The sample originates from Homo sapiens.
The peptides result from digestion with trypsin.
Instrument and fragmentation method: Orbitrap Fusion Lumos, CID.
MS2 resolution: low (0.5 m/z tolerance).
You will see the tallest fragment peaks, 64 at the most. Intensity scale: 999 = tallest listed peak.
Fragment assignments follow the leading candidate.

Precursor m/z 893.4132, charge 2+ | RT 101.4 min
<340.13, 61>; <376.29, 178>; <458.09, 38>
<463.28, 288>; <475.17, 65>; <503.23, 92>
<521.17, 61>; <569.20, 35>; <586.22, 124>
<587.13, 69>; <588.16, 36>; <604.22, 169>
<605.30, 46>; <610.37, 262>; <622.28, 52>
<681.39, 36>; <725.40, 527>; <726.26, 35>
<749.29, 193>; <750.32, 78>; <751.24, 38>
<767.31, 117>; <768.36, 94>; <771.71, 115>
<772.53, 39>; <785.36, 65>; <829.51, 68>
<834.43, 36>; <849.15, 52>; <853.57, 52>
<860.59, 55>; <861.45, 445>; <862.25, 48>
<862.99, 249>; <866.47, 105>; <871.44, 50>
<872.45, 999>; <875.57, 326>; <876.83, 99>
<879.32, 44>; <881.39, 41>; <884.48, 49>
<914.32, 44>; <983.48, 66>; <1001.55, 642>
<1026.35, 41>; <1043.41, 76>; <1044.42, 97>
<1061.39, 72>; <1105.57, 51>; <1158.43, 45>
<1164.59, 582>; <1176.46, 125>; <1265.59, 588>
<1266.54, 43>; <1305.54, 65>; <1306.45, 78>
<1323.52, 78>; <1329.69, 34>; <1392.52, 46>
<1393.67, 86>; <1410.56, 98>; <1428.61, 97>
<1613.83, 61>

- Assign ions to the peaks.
  b(3)-18 = 340.13 | y(1) = 376.29 | y(2) = 463.28 | b(4)-18 = 503.23 | b(4) = 521.17 | b(5)-18 = 604.22 | y(3) = 610.37 | b(5) = 622.28 | y(4) = 725.40 | y(4) iso1 = 726.26 | b(6)-18 = 767.31 | y(10)^2+ = 771.71 | b(6) = 785.36 | y(5) = 872.45 | prec-18^2+ = 884.48 | b(7) = 914.32 | y(6)-18 = 983.48 | y(6) = 1001.55 | b(8)-18 = 1043.41 | b(8)-17 = 1044.42 | b(8) = 1061.39 | b(9)-18 = 1158.43 | y(7) = 1164.59 | b(9) = 1176.46 | y(8) = 1265.59 | y(8) iso1 = 1266.54 | b(10)-18 = 1305.54 | b(10)-17 = 1306.45 | b(10) = 1323.52 | b(11)-18 = 1392.52 | b(11)-17 = 1393.67 | b(11) = 1410.56 | y(9) = 1428.61

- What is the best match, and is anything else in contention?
  ENNYTYEFDFSK[+229.1629] (confidence 0.99)

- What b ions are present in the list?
  b4, b5, b6, b7, b8, b9, b10 and b11.

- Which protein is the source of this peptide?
  tRNA (guanine(37)-N(1))-methyltransferase (TRMT5, Q32P41), residues 267 to 278.

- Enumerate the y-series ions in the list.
  y1, y2, y3, y4, y5, y6, y7, y8, y9 and y10.